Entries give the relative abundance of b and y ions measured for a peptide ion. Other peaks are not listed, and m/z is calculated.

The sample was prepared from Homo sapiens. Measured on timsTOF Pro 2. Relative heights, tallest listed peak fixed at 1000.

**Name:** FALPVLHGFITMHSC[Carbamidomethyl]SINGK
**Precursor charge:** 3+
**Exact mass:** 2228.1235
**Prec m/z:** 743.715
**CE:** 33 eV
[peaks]
451.711=928 <y8²⁺>
517.231=861 <y9²⁺>
528.318=385 <b5>
567.755=506 <y10²⁺>
765.356=476 <y7>
794.872=494 <y14²⁺>
902.415=199 <y8>
949.474=1000 <y17²⁺>
982.551=301 <b9>
1042.016=331 <b19²⁺>

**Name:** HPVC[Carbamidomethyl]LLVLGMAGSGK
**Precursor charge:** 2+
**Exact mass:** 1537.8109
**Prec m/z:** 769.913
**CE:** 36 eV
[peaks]
235.119=948 <b2>
334.187=639 <b3>
494.218=406 <b4>
607.287=374 <y7>
607.302=613 <b5>
720.371=465 <y8>
720.386=452 <b6>
819.439=226 <y9>
932.523=471 <y10>
932.539=1000 <b8>
989.560=387 <b9>
1045.607=290 <y11>
1120.601=490 <b10>
1205.638=58 <y12>
1304.707=677 <y13>

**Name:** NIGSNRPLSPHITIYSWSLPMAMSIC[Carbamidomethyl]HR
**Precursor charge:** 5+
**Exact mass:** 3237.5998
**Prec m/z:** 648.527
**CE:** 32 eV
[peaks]
312.178=297 <y2>
472.209=275 <y3>
551.751=1000 <y9²⁺>
585.293=531 <y4>
672.325=374 <y5>
694.376=443 <b13²⁺>
744.849=322 <y12²⁺>
803.365=238 <y6>
832.449=114 <b15²⁺>
874.402=201 <y7>
875.965=352 <b16²⁺>
1005.443=571 <y8>
1102.495=249 <y9>
1173.612=388 <b11>
1575.723=300 <y13>

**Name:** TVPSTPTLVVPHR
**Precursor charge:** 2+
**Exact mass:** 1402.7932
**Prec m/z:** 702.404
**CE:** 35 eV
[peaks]
409.231=669 <y3>
508.299=1000 <y4>
607.367=373 <y5>
720.452=761 <y6>
821.499=599 <y7>
918.552=627 <y8>
1019.600=232 <y9>
1106.632=282 <y10>
1203.684=197 <y11>

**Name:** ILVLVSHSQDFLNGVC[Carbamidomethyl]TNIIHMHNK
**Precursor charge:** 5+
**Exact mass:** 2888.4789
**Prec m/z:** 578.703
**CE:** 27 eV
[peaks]
326.244=551 <b3>
398.215=480 <y3>
538.396=669 <b5>
546.806=716 <b10²⁺>
554.290=866 <y9²⁺>
634.305=740 <y10²⁺>
666.314=417 <y5>
683.840=866 <y11²⁺>
712.350=1000 <y12²⁺>
769.372=819 <y13²⁺>
779.398=71 <y6>
849.519=803 <b8>
892.482=763 <y7>
977.578=323 <b9>
1092.605=386 <b10>
1107.573=307 <y9>
1267.603=520 <y10>
1352.757=504 <b12>

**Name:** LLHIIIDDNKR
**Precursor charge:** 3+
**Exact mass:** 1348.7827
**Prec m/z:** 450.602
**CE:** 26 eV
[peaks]
364.234=1000 <b3>
380.701=794 <y6²⁺>
417.257=678 <y3>
477.318=747 <b4>
532.284=534 <y4>
562.315=740 <y9²⁺>
590.402=637 <b5>
618.857=616 <y10²⁺>
647.311=438 <y5>
760.395=589 <y6>
873.479=452 <y7>
986.563=459 <y8>

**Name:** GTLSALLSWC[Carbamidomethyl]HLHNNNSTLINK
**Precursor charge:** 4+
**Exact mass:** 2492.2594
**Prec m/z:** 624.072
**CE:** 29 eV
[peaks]
395.227=580 <y7²⁺>
487.324=425 <y4>
675.404=456 <y6>
875.926=938 <y14²⁺>
919.442=1000 <y15²⁺>
975.984=782 <y16²⁺>
1111.560=611 <y19²⁺>

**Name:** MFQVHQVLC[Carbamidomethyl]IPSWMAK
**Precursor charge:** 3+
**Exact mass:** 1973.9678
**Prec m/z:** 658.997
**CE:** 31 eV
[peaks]
386.184=924 <b6²⁺>
622.302=214 <y5>
719.354=496 <y6>
735.373=962 <y12²⁺>
771.361=450 <b6>
784.907=763 <y13²⁺>
832.439=1000 <y7>
848.937=947 <y14²⁺>
870.429=244 <b7>
922.471=611 <y15²⁺>
983.513=176 <b8>
992.469=336 <y8>
1105.553=412 <y9>
1143.544=275 <b9>
1204.622=473 <y10>